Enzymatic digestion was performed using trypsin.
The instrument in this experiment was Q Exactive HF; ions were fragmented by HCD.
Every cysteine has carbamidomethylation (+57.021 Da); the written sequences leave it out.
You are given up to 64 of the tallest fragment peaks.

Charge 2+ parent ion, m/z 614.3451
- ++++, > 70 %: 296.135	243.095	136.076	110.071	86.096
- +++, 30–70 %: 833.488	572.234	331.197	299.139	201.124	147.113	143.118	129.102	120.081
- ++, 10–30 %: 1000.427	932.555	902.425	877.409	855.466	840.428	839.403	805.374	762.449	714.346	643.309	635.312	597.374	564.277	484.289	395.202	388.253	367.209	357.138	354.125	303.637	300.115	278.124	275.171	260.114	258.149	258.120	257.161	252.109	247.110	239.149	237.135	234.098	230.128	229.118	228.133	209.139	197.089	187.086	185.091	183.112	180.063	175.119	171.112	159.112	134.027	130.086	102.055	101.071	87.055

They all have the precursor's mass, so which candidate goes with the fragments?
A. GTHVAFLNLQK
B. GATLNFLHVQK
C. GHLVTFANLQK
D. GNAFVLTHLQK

GTHVAFLNLQK, listed as A.

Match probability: 0.99
Annotation: y(1) 147.113, y(2) 275.171, y(3) 388.253, y(6) 762.449, y(7) 833.488, y(8) 932.555, b(3) 296.135, b(4) 395.202, b(8) 840.428, y(1)-H2O 129.102, y(1)-NH3 130.086, y(2)-H2O 257.161, y(4)-H2O 484.289, b(3)-H2O 278.124, a(4) 367.209, imm(L/I) 86.096, imm(N) 87.055, imm(Q) 101.071, imm(H) 110.071, imm(F) 120.081